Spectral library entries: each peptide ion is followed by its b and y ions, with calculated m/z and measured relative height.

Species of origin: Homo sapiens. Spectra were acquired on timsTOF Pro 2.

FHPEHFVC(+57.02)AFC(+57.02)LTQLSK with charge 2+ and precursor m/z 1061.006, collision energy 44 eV
347.229	67	y3+
511.230	89	b4+
648.289	61	b5+
849.450	100	y7+
996.518	54	y8+
1054.456	99	b8+
1473.723	12	y12+

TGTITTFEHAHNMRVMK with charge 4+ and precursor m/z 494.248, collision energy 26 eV
260.124	14	b3+
278.153	11	y2+
377.222	13	y3+
389.707	14	y6++
458.236	14	y7++
474.256	13	b5+
493.755	46	y8++
494.740	21	b9++
533.323	18	y4+
562.284	21	y9++
598.788	8	b11++
626.806	30	y10++
664.363	10	y5+
700.340	54	y11++
722.372	8	b7+
750.864	70	y12++
778.406	20	y6+
801.387	100	y13++
848.915	17	b15++
857.929	15	y14++
915.465	15	y7+
986.502	9	y8+
988.473	6	b9+
1123.561	20	y9+
1252.604	5	y10+

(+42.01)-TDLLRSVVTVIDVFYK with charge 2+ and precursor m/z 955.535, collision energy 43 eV
310.176	100	y2+
457.245	47	y3+
641.362	45	b5+
671.340	47	y5+
728.394	19	b6+
883.492	30	y7+
926.531	45	b8+
984.540	51	y8+
1027.578	46	b9+
1126.647	35	b10+
1600.895	17	b14+

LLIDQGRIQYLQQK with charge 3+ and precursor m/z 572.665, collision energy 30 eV
403.230	79	y3+
516.314	34	y4+
567.325	100	y9++
631.354	86	y10++
679.377	39	y5+
688.868	55	y11++
745.410	57	y12++
785.441	53	b13++
801.952	66	y13++
807.436	33	y6+
1037.610	54	b9+

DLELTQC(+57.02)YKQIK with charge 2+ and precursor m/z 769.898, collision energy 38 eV
358.161	91	b3+
471.245	84	b4+
572.293	100	b5+
679.414	61	y5+
839.444	82	y6+
1181.635	81	y9+
1279.599	70	b10+
1310.677	62	y10+
1392.683	76	b11+

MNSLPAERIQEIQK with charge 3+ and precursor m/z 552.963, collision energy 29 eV
246.091	7	b2+
275.171	16	y2+
333.123	26	b3+
388.255	15	y3+
446.207	28	b4+
522.296	25	y8++
557.814	16	y9++
570.795	16	b10++
606.341	100	y10++
645.357	15	y5+
662.883	11	y11++
706.399	64	y12++
758.441	17	y6+
763.420	48	y13++
914.542	19	y7+
1043.584	21	y8+
1211.674	12	y10+

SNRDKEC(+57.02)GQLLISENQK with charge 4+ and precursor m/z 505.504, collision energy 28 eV
275.171	28	y2+
358.183	12	b3+
389.214	32	y3+
445.693	57	b7++
473.210	30	b4+
474.204	42	b8++
518.257	60	y4+
538.233	100	b9++
565.314	30	y10++
594.775	40	b10++
601.305	25	b5+
605.289	95	y5+
651.317	49	b11++
718.373	91	y6+
730.348	32	b6+
831.457	25	y7+
890.378	35	b7+
1075.458	30	b9+
1301.627	22	b11+

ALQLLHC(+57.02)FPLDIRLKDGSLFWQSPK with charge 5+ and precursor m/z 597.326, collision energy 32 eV
244.166	64	y2+
313.187	48	b3+
331.198	27	y3+
459.256	83	y4+
496.764	84	y8++
525.274	49	y9++
597.329	62	b10++
645.336	58	y5+
703.377	88	y12++
711.384	65	b12++
792.404	43	y6+
837.970	46	y14++
895.483	21	y15++
905.488	37	y7+
952.025	62	y16++
983.513	30	b8+
992.520	38	y8+
996.048	60	b17++
1000.552	100	y17++
1154.101	46	y19++

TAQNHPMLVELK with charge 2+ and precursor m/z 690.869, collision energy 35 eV
260.197	97	y2+
552.253	81	b5+
601.392	36	y5+
649.305	30	b6+
732.432	44	y6+
780.346	91	b7+
829.485	100	y7+
893.430	25	b8+
966.544	59	y8+
992.498	40	b9+
1080.587	44	y9+
1121.541	75	b10+
1208.646	25	y10+
1234.625	46	b11+

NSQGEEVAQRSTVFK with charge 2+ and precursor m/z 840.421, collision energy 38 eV
294.181	100	y2+
330.141	51	b3+
387.162	49	b4+
393.250	67	y3+
494.297	72	y4+
516.205	55	b5+
581.329	78	y5+
645.247	89	b6+
737.430	63	y6+
744.316	9	b7+
815.353	45	b8+
865.489	70	y7+
936.526	62	y8+
1035.595	35	y9+
1099.513	49	b10+
1164.637	23	y10+
1186.545	40	b11+
1287.592	48	b12+
1350.701	43	y12+
1386.661	50	b13+
1533.729	6	b14+

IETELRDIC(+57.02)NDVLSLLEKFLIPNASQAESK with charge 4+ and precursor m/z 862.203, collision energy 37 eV
466.228	100	y9++
649.315	58	y6+
680.314	44	b11++
729.848	39	b12++
829.906	51	b14++
931.448	62	y9+
970.520	45	b8+
994.557	79	y18++
1044.532	27	y10+
1158.626	68	y21++
1258.177	58	b21++
1359.621	45	b11+

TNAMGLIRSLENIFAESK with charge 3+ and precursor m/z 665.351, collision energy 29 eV
216.098	73	b2+
287.135	75	b3+
475.197	54	b5+
588.281	43	b6+
650.838	50	b12++
703.886	70	y12++
707.380	82	b13++
760.428	66	y13++
788.938	100	y14++
808.420	39	y7+
854.459	71	y15++
889.977	95	y16++
937.463	45	y8+
1137.579	36	y10+

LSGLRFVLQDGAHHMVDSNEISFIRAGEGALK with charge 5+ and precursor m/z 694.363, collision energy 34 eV
260.197	84	y2+
527.330	64	b5+
574.825	100	y11++
629.351	72	b12++
631.367	69	y12++
645.357	40	y7+
674.398	50	b6+
695.888	75	y13++
752.910	52	y14++
766.410	32	b14++
773.467	78	b7+
796.426	41	y15++
831.930	29	b15++
853.939	36	y16++
881.464	56	b16++
886.551	40	b8+
914.542	37	y9+
938.978	50	b17++
968.993	37	y18++
1014.609	60	b9+
1037.523	46	y19++
1129.636	33	b10+
1257.695	33	b12+

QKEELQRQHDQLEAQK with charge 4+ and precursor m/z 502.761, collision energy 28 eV
346.208	99	y3+
378.698	71	b6++
386.203	82	b3+
475.251	54	y4+
548.773	91	y9++
588.335	57	y5+
628.330	100	b5+
646.821	94	b10++
690.853	69	y11++
716.394	48	y6+
811.916	61	y13++
831.421	74	y7+
831.913	74	b13++
867.432	63	b14++
968.480	45	y8+